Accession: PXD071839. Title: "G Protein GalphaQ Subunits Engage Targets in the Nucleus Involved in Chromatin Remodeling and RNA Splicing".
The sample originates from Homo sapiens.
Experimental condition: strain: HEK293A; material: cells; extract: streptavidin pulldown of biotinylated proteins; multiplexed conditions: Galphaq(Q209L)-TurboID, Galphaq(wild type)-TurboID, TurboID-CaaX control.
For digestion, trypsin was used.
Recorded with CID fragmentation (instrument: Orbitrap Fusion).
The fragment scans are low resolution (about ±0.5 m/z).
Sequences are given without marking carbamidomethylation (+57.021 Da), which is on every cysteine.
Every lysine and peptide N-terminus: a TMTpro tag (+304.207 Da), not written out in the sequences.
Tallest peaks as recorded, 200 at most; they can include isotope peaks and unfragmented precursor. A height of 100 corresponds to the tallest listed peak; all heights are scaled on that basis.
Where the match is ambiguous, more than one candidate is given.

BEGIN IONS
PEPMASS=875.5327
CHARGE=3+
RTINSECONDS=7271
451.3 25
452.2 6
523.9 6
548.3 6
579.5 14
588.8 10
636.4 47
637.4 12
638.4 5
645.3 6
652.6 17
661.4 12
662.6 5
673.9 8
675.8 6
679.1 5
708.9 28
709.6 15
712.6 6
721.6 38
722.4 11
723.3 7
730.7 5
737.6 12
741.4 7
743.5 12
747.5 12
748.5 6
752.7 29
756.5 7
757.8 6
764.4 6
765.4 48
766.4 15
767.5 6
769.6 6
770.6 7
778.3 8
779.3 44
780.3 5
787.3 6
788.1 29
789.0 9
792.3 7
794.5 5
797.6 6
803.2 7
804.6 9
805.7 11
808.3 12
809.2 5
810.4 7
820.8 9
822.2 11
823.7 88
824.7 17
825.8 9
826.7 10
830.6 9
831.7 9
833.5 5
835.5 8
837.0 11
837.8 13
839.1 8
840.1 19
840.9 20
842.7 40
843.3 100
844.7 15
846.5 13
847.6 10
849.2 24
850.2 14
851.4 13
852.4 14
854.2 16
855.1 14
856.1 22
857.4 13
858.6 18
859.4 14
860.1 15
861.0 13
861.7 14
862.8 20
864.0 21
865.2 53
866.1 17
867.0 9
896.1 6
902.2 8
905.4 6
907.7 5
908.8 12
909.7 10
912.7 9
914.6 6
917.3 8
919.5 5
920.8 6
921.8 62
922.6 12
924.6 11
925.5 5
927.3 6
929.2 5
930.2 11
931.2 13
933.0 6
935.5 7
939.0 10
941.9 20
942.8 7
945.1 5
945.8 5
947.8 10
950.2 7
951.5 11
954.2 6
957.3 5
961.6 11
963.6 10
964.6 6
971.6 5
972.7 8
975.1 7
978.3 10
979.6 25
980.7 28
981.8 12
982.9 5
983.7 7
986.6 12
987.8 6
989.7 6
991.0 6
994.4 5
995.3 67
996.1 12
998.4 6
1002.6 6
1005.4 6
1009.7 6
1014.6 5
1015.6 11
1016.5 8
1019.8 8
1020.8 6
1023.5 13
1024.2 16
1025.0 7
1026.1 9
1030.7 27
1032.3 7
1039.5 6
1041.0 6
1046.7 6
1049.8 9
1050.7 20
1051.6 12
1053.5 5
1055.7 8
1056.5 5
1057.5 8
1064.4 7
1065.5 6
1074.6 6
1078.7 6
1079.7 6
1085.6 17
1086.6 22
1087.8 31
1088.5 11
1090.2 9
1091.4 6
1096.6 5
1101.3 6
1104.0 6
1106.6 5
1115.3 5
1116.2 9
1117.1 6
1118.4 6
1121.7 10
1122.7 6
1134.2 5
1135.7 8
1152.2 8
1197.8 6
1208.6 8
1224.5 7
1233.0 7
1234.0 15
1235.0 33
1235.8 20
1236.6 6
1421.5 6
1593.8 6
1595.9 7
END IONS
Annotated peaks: 451.3 y1 +K; 579.5 y2 +Q; 636.4 y3 +G; 765.4 y4 +E; 979.6 y6 +TI; 1050.7 y7 +A; 1121.7 y8 +A; 661.4 y10++ +LS; 737.6 b1 +K; 1046.7 b4 +PIV; 752.7 b8++; 788.1 b9++ +A; 823.7 b10++ +A; 995.3 b13++ +TIE; 1087.8 b15++ +GQ; 747.5 y4-H2O; 961.6 y6-H2O; 865.2 b11-H2O++; 921.8 b12-H2O++; 709.6 a1; 652.6 b6++ or y10-H2O++; 452.2 y1 isotope; 637.4 y3 isotope; 748.5 y4-H2O isotope; 766.4 y4 isotope; 1051.6 y7 isotope; 1122.7 y8 isotope
Candidate sequences:
1. KPIVEQLSAATIEGQK (high, 99%)
Theoretical neutral mass: 2623.5730 Da
Error: +1.2 ppm
Matched intensity: 27%
Backbone bonds with an ion: 10 of 15
Order taken from the database: P2-V4, E5-Q6, L7-S8, T11-I12